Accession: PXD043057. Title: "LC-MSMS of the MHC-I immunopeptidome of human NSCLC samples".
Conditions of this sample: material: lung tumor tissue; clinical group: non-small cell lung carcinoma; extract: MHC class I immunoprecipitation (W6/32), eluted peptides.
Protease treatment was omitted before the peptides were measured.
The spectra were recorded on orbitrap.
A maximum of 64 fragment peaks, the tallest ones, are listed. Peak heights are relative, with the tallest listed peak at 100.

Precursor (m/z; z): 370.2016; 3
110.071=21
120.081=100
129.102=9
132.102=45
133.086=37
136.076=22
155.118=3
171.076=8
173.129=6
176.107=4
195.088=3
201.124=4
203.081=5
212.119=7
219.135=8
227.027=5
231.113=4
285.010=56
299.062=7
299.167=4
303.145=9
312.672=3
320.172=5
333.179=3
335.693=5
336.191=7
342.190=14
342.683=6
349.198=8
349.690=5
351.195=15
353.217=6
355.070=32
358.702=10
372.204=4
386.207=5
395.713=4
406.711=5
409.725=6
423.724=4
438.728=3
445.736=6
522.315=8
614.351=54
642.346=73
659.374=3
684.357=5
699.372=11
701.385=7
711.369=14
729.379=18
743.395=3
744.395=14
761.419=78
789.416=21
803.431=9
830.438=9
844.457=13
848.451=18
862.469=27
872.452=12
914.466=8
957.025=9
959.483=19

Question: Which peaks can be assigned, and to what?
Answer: 132.102 (y1 +L), 219.135 (y2 +S), 320.172 (b2 +YR), 642.346 (b5 +KGH), 789.416 (b6 +F), 445.736 (b7++ +T), 201.124 (y2-H2O), 303.145 (b2-NH3), 312.672 (b5-H2O++), 386.207 (b6-H2O++), 872.452 (b7-H2O), 959.483 (b8-H2O), 614.351 (a5), 761.419 (a6), 110.071 (Imm-H), 120.081 (Imm-F), 136.076 (Imm-Y)

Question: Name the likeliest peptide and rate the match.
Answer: YRKGHFTSL
Confidence: almost certain

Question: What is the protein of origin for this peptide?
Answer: Microtubule-actin cross-linking factor 1, isoforms 1/2/3/4/5 (MACF1, Q9UPN3), residues 527 to 535.

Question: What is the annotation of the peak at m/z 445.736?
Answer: Peak m/z 445.736 -> b7++: the first 7 residues (YRKGHFT), charge 2+.

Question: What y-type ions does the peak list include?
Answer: y1 and y2.

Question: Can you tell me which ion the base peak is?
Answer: The peak at m/z 120.081 is Imm-F: the immonium ion of phenylalanine.